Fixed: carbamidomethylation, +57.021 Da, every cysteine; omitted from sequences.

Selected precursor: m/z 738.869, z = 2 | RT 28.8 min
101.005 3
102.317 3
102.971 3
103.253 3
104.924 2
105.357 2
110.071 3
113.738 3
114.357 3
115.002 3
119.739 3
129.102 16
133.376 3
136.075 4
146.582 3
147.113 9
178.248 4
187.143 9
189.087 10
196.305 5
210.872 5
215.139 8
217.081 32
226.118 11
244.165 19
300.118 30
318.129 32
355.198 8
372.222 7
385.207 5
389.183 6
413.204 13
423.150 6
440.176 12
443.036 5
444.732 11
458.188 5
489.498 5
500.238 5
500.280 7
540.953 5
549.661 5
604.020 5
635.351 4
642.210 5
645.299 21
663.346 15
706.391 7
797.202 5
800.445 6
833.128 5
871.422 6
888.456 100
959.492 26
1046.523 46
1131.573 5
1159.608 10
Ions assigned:
129.102: y(1)-H2O
136.075: Imm-Y
147.113: y(1)
187.143: TL-CO internal
189.087: a(2)
215.139: TL internal
217.081: b(2)
226.118: PQ internal
244.165: y(2)
300.118: b(3)-H2O
318.129: b(3)
355.198: y(3)-NH3
372.222: y(3)
389.183: PQY internal
413.204: b(4)-H2O
444.732: y(8)^2
500.238: b(5)-H2O
500.280: y(5)
645.299: PQYGAQ internal
663.346: y(6)
871.422: y(8)-NH3
888.456: y(8)
959.492: y(9)
1046.523: y(10)
1159.608: y(11)
Assignment: SETLSAPQYGAQPK, very high, 99%
Bond coverage: 10 of 13 | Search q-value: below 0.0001

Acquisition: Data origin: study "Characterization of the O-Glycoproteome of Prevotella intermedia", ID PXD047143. The specimen is from Prevotella intermedia ATCC 25611 = DSM 20706. Cells lysed and fractionated; SDS-PAGE into 12 gel segments, in-gel trypsin digestion; Dionex UHPLC with Orbitrap Fusion Lumos, FAIMS, HCD/CID/ETD/EThcD. Conditions of this sample: strain: ATCC 25611. Protease for the digest: trypsin. MS used: Orbitrap Fusion Lumos.